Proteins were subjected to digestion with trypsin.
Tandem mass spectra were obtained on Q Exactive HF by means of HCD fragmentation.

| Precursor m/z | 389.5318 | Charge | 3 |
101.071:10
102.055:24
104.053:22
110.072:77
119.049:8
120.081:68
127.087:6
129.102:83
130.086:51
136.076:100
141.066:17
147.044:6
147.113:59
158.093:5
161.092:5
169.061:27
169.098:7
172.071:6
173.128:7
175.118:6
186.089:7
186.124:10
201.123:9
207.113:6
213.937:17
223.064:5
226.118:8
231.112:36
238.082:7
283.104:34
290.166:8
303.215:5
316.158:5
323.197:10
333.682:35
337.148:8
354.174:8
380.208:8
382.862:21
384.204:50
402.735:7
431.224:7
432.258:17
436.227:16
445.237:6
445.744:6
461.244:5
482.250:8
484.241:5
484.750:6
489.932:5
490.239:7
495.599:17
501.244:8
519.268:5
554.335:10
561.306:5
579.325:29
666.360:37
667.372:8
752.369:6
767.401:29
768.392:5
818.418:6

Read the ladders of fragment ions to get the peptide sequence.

With m/z 389.5318 and charge 3+, the precursor has a neutral mass of 1165.574 Da.

y ions in order from the C-terminus, measured from water plus a proton (19.018):
y1 147.113: +128.095 = K
y2 303.215: +156.102 = R
y3 432.258: +129.043 = E
y4 579.325: +147.067 = F
y5 666.360: +87.035 = S
y6 767.401: +101.041 = T
Subtract the last y ion from the whole peptide (MH+): 399.18 = a gap, left open

That gives {399.18}TSFERK; these steps do not settle the rest.

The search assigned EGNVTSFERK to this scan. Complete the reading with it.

399.18: EGNV, 399.175 by calculation
Its calculated mass is 1165.573 Da, and the precursor gives 1165.574.

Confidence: confident, 99%
Marked peaks: y1 at 147.113; y2 at 303.215; y3 at 432.258; y4 at 579.325; y4 2+ at 290.166; y5 at 666.360; y5 2+ at 333.682; y6 at 767.401; y6 2+ at 384.204; y9 2+ at 519.268; y1-H2O at 129.102; y1-NH3 at 130.086; y4-H2O at 561.306; y8-NH3 2+ at 482.250; b2-H2O at 169.061; b3-H2O at 283.104; a1 at 102.055; internal GN at 172.071; internal VT-CO at 173.128; internal VT at 201.123; Imm-F at 120.081